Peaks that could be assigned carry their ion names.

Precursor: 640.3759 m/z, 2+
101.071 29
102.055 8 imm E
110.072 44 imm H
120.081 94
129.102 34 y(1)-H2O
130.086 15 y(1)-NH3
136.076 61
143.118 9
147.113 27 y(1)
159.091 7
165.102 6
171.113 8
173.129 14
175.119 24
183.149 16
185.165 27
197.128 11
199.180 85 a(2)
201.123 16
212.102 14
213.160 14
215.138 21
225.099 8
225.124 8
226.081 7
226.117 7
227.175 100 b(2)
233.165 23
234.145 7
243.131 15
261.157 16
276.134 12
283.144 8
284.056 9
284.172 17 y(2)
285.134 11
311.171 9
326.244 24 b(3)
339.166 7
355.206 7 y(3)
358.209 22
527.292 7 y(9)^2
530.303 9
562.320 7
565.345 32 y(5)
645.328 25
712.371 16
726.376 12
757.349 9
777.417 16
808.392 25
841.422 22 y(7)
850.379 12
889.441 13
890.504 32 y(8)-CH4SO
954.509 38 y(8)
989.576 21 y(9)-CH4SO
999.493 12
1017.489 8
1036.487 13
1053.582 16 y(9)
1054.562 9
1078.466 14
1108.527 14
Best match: LLVLEM[+15.9949]PLAHK [firm, 99%]
Molecular formula: C59H102N14O15S | Theoretical neutral mass: 1278.7370 Da | Mass error: +0.2 ppm

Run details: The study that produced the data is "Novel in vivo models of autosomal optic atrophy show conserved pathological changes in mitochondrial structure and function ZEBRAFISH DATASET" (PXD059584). Sample source (organism): Danio rerio. The study tests how loss of Opa1, the gene behind autosomal optic atrophy, affects mitochondrial proteins in vivo, using zebrafish opa1 crispant larvae. Heads of opa1 crispant and buffer-injected control larvae at about 123 hours post fertilisation were compared by label-free proteomics. Enzyme: trypsin. Spectrometer: Q Exactive. These are deconvoluted peaks, so an ion of higher charge, the precursor included, can appear at its 1+ m/z.